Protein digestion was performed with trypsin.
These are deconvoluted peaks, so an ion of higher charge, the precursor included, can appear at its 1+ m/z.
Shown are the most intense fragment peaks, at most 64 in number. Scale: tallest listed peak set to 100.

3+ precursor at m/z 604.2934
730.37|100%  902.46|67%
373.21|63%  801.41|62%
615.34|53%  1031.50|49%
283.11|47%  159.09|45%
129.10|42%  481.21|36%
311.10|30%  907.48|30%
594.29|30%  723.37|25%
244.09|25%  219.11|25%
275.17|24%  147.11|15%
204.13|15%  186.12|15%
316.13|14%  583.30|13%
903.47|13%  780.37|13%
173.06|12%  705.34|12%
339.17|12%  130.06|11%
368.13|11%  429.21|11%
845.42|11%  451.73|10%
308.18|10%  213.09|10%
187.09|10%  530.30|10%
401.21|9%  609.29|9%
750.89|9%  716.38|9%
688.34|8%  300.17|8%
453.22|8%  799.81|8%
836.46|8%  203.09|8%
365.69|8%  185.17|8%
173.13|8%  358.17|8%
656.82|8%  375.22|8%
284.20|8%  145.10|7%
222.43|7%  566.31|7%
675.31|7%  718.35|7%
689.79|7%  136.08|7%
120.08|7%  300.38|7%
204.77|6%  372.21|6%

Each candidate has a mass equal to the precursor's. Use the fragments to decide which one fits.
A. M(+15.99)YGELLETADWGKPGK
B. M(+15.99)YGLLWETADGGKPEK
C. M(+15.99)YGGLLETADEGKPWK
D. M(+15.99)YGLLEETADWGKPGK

Select B (M(+15.99)YGLLWETADGGKPEK). Tally of matched b and y ions: 5 for A, 18 for B, 6 for C and 8 for D.

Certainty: very strong
Fragment matches: y1-H2O+ (129.10); imm Y (136.08); y1+ (147.11); imm W (159.09); internal DG (173.06); internal GK (186.12); internal ADG (244.09); a2+ (283.11); internal GLL (284.20); internal LW (300.17); y6++ (308.18); b2+ (311.10); internal WE (316.13); internal DGGK (358.17); y7++ (365.69); b3+ (368.13); y3+ (373.21); y8++ (401.21); internal LWE (429.21); y9++ (451.73); a4+ (453.22); b4+ (481.21); b5-CH4SO+ (530.30); b5+ (594.29); y11++ (609.29); y6+ (615.34); y12-H2O++ (656.82); b6-CH4SO+ (716.38); y7+ (730.37); y14++ (750.89); b6+ (780.37); y8+ (801.41); b7-CH4SO+ (845.42); y9+ (902.46); y10+ (1031.50)